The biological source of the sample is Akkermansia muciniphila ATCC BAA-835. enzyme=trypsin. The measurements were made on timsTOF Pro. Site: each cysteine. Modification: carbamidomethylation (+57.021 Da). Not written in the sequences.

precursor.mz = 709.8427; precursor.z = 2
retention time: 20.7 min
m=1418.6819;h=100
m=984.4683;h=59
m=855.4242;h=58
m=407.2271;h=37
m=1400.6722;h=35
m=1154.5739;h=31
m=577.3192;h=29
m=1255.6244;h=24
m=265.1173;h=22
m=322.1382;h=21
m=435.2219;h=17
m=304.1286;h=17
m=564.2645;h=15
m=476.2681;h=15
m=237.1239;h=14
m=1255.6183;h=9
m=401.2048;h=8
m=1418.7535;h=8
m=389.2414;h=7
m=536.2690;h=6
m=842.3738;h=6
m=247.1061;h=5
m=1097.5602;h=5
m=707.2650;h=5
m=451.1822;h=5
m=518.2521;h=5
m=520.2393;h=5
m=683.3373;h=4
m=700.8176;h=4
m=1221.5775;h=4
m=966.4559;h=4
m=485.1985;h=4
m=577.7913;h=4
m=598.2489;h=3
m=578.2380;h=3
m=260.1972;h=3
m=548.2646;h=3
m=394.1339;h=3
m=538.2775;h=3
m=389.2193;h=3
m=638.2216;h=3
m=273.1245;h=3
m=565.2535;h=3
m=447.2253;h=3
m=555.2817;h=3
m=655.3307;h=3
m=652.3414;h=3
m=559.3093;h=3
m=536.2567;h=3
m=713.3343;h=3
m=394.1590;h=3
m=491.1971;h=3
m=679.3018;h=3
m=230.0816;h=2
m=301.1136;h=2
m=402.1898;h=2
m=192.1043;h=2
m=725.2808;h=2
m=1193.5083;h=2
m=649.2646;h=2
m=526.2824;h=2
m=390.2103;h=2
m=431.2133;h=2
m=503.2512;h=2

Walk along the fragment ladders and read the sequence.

The uncharged mass of the precursor at m/z 709.8427 (2+) is 1417.671 Da.

y series read C-terminus first; origin at water plus a proton (19.018):
y2 260.1972: +241.1794 = tentatively K + L/I, order unknown
y3 389.2414: +129.0442 = E
y4 476.2681: +87.0267 = S
y5 577.3192: +101.0511 = T
y7 855.4242: +278.1050 = tentatively D + Y, or F + M, order unknown
y8 984.4683: +129.0441 = E
y9 1097.5602: +113.0919 = L/I
y10 1154.5739: +57.0137 = G
y11 1255.6244: +101.0505 = T
Delta mass, final y ion to intact peptide (MH+): 163.05 = Y

b ladder, read from the N-terminal end, beginning with a proton (1.007):
b2 265.1173: +264.1100 = tentatively T + Y, order unknown
b3 322.1382: +57.0209 = G
b4 435.2219: +113.0837 = L/I
b5 564.2645: +129.0426 = E
b7 842.3738: +278.1093 = tentatively D + Y, or F + M, order unknown

Result: YTGLE[278.1093]TSE[241.1794], incomplete where a mass is shown. L = Leu or Ile.

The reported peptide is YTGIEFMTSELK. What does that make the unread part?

278.1093 Da is FM, whose residues add up to 278.109.
241.1794 Da is LK, whose residues add up to 241.179.
Total: 1417.680 Da calculated, 1417.671 Da from the precursor.

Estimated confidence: confident
Ions assigned:
  237.1239 a2
  247.1061 b2-H2O
  260.1972 y2
  265.1173 b2
  304.1286 b3-H2O
  322.1382 b3
  389.2414 y3
  401.2048 internal-TGIE
  407.2271 a4
  431.2133 internal-TSEL
  435.2219 b4
  447.2253 internal-GIEF
  476.2681 y4
  536.2690 a5
  559.3093 y5-H2O
  564.2645 b5
  577.3192 y5
  577.7913 y10 2+
  842.3738 b7
  855.4242 y7
  966.4559 y8-H2O
  984.4683 y8
  1097.5602 y9
  1154.5739 y10
  1255.6244 y11
  1418.6819 parent